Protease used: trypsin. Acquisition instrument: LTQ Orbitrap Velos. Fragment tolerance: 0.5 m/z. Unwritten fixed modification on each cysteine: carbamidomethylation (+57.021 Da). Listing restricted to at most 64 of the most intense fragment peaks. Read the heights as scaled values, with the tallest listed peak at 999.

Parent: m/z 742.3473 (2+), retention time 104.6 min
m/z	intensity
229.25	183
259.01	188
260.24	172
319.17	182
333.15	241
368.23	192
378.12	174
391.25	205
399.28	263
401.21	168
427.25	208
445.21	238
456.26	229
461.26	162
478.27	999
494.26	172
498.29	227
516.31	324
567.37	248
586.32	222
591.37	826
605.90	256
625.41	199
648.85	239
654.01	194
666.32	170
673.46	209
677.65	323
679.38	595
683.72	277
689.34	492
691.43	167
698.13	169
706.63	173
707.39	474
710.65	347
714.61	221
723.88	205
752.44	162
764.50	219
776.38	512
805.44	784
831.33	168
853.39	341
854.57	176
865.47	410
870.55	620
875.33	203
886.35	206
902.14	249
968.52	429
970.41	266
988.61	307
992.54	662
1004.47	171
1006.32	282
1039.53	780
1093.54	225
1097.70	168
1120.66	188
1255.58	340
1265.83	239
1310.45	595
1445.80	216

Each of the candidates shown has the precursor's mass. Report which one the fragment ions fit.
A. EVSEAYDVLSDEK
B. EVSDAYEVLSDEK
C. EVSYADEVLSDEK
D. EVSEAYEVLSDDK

Answer: A

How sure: very strong, 99%
Ion assignments: {"y(3)": 391.25, "y(4)": 478.27, "y(5)": 591.37, "y(7)": 805.44, "y(8)": 968.52, "y(9)": 1039.53, "y(11)": 1255.58, "b(2)": 229.25, "b(4)": 445.21, "b(5)": 516.31, "b(6)": 679.38, "b(10)": 1093.54, "y(4)-NH3": 461.26, "b(4)-H2O": 427.25, "b(5)-H2O": 498.29, "b(7)-H2O": 776.38}